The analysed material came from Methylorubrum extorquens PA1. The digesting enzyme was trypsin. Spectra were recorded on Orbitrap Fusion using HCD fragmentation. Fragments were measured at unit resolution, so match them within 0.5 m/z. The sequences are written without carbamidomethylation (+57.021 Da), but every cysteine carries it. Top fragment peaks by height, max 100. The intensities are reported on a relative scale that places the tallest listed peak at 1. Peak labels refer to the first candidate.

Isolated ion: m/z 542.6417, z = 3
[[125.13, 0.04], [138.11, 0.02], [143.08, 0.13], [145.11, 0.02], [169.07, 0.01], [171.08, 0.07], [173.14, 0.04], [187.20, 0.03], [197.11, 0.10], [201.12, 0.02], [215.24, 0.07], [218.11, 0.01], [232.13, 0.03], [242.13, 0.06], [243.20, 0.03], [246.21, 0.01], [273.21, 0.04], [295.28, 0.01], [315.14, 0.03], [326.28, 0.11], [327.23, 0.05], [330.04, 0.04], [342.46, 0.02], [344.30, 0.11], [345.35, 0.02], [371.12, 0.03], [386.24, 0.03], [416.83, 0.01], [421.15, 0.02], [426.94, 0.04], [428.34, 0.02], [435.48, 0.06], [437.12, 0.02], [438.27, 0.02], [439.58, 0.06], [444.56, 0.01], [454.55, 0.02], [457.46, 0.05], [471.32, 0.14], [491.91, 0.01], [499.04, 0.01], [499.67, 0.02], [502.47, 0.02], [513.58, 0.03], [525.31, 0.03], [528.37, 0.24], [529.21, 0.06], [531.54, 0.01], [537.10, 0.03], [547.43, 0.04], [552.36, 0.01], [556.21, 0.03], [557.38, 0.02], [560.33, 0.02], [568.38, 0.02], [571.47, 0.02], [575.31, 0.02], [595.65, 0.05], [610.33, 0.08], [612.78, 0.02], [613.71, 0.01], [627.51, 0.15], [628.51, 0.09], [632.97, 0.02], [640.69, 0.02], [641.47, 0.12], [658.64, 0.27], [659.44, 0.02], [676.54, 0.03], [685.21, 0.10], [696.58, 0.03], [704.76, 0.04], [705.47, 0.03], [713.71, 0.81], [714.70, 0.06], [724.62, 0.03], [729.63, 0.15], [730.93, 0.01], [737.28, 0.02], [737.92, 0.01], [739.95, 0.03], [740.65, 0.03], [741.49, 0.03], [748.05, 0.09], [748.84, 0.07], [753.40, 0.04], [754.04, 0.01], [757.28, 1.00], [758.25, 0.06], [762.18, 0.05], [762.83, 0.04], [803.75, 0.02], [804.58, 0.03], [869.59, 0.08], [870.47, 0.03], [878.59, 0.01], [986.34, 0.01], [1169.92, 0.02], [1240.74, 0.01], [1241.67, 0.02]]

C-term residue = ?
It is arginine (R).

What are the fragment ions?
869.59 [y7], 435.48 [y7++], 641.47 [y11++], 685.21 [y12++], 713.71 [y13++], 201.12 [b2], 610.33 [y5-H2O], 748.05 [y14-H2O++], 757.28 [y14++ or b8], 870.47 [y7 isotope]

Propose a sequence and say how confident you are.
* LSGSGNQIQILSRPR - 99%

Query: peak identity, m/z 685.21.
Identity of m/z 685.21: y12++ - the last 12 residues (SGNQIQILSRPR), charge 2+.

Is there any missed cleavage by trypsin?
Zero missed sites.

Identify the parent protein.
SDR family NAD(P)-dependent oxidoreductase (KEC54_10655, A0AAX3WK37), residues 974 to 988.